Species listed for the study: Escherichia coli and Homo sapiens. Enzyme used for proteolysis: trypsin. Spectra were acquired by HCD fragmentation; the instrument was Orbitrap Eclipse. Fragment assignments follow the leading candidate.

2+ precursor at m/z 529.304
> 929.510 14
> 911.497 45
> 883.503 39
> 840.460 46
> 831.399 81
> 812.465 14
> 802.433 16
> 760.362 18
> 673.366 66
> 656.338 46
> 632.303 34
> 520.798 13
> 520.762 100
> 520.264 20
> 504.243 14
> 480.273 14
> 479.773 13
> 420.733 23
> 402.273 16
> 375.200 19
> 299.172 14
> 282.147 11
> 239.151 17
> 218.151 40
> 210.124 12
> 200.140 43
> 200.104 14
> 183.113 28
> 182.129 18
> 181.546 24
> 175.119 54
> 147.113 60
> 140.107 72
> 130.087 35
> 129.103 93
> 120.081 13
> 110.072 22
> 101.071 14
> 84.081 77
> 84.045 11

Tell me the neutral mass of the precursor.
That works out to 1056.593 Da: (m/z − 1.00728) × 2.

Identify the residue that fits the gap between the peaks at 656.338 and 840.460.
Taking the difference yields 184.122, in agreement with lysine (K) with propionylation, residue mass 184.121.

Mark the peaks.
129.103: y1-H2O
84.081: K-NH3 immonium
147.113: y1
840.460: b7
656.338: b6
911.497: b8
200.140: y2-H2O
218.151: y2
883.503: a8
130.087: y1-NH3
420.733: b7²⁺
239.151: b2-NH3
802.433: y7
402.273: y3
480.273: y8²⁺+i
812.465: a7
479.773: y8²⁺
84.045: E-H2O immonium

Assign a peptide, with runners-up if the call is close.
#1 VREAAEK(prop)AK	very likely, 90%

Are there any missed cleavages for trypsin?
1 left uncut: after R2.

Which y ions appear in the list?
y1, y2, y3, y7 and y8.

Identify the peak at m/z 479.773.
m/z 479.773 corresponds to y8²⁺, i.e. the last 8 residues (REAAEKAK), charge 2+.